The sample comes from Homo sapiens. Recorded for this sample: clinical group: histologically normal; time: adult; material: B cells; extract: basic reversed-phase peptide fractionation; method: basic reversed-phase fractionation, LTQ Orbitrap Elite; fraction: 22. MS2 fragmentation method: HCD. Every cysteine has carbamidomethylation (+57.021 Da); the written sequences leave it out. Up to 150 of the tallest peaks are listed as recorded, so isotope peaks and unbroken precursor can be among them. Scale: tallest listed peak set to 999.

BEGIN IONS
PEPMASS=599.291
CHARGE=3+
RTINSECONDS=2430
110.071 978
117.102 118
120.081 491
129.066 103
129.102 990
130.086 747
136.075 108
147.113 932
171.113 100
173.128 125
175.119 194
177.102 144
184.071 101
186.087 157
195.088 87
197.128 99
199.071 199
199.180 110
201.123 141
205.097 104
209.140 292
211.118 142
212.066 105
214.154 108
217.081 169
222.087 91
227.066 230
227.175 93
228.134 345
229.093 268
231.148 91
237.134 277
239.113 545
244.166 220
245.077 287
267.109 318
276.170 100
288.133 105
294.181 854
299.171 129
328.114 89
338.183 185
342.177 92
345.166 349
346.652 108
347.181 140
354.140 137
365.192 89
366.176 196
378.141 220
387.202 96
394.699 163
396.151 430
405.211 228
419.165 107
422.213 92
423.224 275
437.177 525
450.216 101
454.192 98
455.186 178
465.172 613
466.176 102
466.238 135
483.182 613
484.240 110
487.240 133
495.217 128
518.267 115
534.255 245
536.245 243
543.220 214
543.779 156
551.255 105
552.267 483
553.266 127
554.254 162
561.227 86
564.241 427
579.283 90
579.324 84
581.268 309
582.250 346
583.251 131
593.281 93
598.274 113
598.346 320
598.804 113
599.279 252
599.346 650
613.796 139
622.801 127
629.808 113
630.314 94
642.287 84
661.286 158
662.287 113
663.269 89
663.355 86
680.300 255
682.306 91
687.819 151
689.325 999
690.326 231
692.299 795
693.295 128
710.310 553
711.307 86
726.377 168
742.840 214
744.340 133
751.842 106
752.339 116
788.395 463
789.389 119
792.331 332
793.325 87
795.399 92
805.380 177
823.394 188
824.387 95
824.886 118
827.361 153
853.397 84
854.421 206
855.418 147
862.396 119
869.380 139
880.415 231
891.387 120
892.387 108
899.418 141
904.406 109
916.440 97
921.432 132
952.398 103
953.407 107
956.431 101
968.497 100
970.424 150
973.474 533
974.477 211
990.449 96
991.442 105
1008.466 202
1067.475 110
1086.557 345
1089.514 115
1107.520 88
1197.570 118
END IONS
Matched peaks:
- 147.113: y1
- 294.181: y2
- 423.224: y3
- 552.267: y4
- 689.325: y5
- 345.166: y5++
- 788.395: y6
- 394.699: y6++
- 973.474: y8
- 487.240: y8++
- 1086.557: y9
- 543.779: y9++
- 245.077: b2
- 483.182: b4
- 582.250: b5
- 710.310: b6
- 823.394: b7
- 880.415: b8
- 1008.466: b9
- 622.801: b11++
- 751.842: b13++
- 129.102: y1-H2O
- 130.086: y1-NH3
- 276.170: y2-H2O
- 405.211: y3-H2O
- 534.255: y4-H2O
- 899.418: y7-NH3
- 450.216: y7-NH3++
- 227.066: b2-H2O
- 328.114: b3-H2O
- 465.172: b4-H2O
- 564.241: b5-H2O
- 692.299: b6-H2O
- 346.652: b6-H2O++
- 805.380: b7-H2O
- 991.442: b9-NH3
- 613.796: b11-H2O++
- 742.840: b13-H2O++
- 217.081: a2
- 455.186: a4
- 554.254: a5
- 795.399: a7
- 171.113: internal IG
- 186.087: internal GQ
- 209.140: internal HV-CO
- 211.118: internal TH-CO
- 228.134: internal VQ
- 237.134: internal HV
- 239.113: internal TH
- 267.109: internal HE
- 299.171: internal QIG
- 338.183: internal THV
- 354.140: internal DTH
- 365.192: internal HVQ
- 366.176: internal VHE
- 378.141: internal HEE-H2O
- 396.151: internal HEE
- 422.213: internal GQVH
- 466.238: internal THVQ
- 495.217: internal VHEE
- 543.220: internal HEEF
- 110.071: H immonium
- 120.081: F immonium
- 466.176: b4-H2O iso1
- 553.266: y4 iso1
- 583.251: b5 iso1
- 690.326: y5 iso1
- 711.307: b6 iso1
- 752.339: b13++ iso1
- 974.477: y8 iso1
Likeliest peptide: EDTHVQIGQVHEEFK (0.99)
PTMs: none; Formula: C78H118N22O27; Share of listed intensity explained: 65%; Bonds covered: 12 of 14; Organism: Homo sapiens; Observed mass: 1794.851 Da; Order not shown by the fragments: E1-D2, T3-H4